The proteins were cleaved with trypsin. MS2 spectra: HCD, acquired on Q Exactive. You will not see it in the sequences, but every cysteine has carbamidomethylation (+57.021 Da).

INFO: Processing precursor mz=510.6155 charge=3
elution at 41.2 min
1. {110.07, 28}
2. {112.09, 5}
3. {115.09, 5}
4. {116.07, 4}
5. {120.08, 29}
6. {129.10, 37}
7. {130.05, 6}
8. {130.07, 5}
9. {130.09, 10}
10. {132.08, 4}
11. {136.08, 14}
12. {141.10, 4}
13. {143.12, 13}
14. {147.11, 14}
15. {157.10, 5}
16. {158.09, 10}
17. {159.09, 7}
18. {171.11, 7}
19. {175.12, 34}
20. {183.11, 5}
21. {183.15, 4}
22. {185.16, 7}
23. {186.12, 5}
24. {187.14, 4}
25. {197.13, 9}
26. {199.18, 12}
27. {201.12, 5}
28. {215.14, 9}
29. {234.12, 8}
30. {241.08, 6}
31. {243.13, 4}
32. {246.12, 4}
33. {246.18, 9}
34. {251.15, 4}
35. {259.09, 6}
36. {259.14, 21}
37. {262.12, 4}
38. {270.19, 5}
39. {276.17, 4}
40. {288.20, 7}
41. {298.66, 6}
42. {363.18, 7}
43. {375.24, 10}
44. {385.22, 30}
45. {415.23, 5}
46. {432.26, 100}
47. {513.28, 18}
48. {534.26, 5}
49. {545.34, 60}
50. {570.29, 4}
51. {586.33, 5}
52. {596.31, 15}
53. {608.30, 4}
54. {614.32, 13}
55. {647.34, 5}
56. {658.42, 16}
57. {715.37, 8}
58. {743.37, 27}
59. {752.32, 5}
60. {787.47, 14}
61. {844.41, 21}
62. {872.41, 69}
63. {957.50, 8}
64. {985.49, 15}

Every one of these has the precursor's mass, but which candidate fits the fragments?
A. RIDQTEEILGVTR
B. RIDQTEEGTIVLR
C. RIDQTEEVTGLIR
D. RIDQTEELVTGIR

A, i.e. RIDQTEEILGVTR.

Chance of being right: 0.99
Annotated peaks: imm(R-NH3) at 112.09; int. GV-CO at 129.10; int. LG-CO at 143.12; int. GV at 157.10; y1-NH3 at 158.09; int. LG at 171.11; y1 at 175.12; int. VT-H2O at 183.11; int. VT at 201.12; int. EI-CO at 215.14; int. EE-H2O at 241.08; int. EI at 243.13; int. EE at 259.09; y2-NH3 at 259.14; b2 at 270.19; y2 at 276.17; b5-H2O++ at 298.66; b6-H2O++ at 363.18; y3 at 375.24; b3 at 385.22; y4-NH3 at 415.23; y4 at 432.26; b4 at 513.28; y5 at 545.34; a5 at 586.33; b5-H2O at 596.31; b5 at 614.32; y6 at 658.42; a6 at 715.37; b6 at 743.37; y7 at 787.47; a7 at 844.41; b7 at 872.41; a8 at 957.50; b8 at 985.49